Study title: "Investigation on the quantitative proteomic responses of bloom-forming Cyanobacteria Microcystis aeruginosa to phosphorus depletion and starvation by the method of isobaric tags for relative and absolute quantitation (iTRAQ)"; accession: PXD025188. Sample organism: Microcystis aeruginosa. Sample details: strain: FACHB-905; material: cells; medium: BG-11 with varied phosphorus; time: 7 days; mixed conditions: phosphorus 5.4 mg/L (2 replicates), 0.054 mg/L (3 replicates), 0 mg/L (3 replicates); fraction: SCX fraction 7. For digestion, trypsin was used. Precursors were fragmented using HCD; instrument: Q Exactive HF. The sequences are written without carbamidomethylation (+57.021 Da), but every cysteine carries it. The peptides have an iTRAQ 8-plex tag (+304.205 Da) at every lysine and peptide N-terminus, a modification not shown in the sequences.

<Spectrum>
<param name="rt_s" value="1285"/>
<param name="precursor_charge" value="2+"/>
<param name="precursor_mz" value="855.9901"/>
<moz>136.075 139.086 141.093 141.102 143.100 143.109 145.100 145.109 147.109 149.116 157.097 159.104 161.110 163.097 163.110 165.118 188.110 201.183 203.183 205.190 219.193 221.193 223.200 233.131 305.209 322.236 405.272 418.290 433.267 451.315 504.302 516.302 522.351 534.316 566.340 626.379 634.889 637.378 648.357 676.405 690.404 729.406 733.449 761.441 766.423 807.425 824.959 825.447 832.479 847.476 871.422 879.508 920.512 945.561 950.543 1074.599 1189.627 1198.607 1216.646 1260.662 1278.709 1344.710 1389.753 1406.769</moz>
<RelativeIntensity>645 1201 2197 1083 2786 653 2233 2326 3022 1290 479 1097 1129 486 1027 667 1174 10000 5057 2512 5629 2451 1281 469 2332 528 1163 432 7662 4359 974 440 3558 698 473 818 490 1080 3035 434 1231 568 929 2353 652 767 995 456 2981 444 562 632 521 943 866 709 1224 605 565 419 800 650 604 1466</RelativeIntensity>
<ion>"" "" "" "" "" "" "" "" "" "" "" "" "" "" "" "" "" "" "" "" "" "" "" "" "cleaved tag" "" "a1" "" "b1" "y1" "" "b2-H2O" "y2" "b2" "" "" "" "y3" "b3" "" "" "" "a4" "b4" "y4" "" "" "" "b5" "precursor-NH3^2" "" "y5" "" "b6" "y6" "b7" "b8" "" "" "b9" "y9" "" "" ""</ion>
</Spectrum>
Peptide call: QTNLALEDAK (very strong, 99%)
Molecular formula: C60[13C]14H127N19[15N]2O24 | Calculated mass: 1709.9773 Da | Precursor error: -6.8 ppm | Bond coverage: 9 of 9 | From protein: Translation initiation factor IF-2 (MAE_11830, B0JSW1) | Protein positions: 37-46 | Precursor neutral mass: 1709.966 Da | Order taken from the database: none